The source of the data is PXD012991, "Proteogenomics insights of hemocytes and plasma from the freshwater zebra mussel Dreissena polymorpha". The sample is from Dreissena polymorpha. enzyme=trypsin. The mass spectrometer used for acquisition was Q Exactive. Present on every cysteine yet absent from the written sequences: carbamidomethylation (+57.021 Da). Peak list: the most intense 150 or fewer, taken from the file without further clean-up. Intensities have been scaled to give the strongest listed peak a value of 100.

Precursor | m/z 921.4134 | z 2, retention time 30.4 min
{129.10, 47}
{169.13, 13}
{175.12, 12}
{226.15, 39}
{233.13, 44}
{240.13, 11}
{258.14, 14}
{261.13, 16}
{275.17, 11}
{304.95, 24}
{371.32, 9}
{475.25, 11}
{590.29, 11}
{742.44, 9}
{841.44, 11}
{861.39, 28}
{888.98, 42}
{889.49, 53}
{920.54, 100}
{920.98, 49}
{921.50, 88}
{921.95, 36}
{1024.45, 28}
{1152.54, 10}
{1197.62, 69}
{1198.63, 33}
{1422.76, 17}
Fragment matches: y2 +QK at 275.17 | y4 +EA at 475.25 | y5 +D at 590.29 | y8 +AAE at 861.39 | y9 +Y at 1024.45 | y10 +K at 1152.54 | b2 +M(ox)I at 261.13 | y1-H2O at 129.10 | y2-NH3 at 258.14 | a2 at 233.13
Matches:
  M(ox)INDAEKYAAEDEAQK, good, 90%
Modified residues: oxidation on M1; Molecular formula: C76H120N20O31S; Theoretical neutral mass: 1840.8149 Da; Intensity explained: 26%; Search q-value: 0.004; Protein: Uncharacterized protein (DPMN_156142, A0A9D4FP92); Location: 601-616; Observed mass: 1840.812 Da